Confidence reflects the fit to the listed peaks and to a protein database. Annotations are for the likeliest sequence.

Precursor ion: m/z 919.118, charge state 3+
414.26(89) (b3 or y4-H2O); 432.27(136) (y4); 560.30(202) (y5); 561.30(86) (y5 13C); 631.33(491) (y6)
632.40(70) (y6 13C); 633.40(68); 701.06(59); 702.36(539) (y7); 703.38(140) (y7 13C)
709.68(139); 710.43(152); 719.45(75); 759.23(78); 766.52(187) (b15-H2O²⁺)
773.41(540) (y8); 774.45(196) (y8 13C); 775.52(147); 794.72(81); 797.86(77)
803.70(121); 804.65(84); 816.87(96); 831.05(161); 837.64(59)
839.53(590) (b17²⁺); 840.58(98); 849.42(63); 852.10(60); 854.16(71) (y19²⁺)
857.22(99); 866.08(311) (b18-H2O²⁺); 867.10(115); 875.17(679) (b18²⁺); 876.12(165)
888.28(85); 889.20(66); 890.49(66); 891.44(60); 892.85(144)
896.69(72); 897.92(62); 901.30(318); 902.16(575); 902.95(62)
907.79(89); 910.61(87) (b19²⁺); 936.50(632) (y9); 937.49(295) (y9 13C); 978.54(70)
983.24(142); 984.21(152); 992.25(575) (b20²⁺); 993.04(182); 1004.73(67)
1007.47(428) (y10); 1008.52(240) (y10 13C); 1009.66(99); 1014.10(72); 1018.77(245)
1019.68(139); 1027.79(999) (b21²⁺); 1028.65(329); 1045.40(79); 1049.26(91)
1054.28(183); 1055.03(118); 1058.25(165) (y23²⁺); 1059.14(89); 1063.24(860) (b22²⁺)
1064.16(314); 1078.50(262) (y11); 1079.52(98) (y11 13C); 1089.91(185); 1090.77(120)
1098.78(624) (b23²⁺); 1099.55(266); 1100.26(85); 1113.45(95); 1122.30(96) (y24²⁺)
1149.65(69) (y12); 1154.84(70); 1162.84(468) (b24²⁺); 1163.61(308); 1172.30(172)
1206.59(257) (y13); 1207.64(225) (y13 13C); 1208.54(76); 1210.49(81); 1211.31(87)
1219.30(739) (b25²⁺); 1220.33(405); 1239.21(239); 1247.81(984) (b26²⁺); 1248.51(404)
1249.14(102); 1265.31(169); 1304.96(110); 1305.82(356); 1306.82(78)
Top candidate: NLWVQPSSHDAGGSIGAAAYAAAQLGDK
Certainty: 99%
Modified residues: none
Elemental formula: C120H183N35O40
Intensity explained: 57%
Cleavages seen: 15 of 27
Precursor neutral mass: 2754.332 Da

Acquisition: Sample conditions: run type: fraction series; organism: Methanosaeta and Candidatus Velamenicoccus archaeovorus (enrichment culture); material: cells; medium: methanogenic medium with limonene as carbon source; extract: 10 000 S pellet (10kS cells); fraction: gel slice 01. Peptides were generated by digestion with trypsin. Mass spectrometer LTQ Orbitrap Velos, fragmentation CID. Fragments were measured at unit resolution, so match them within 0.5 m/z.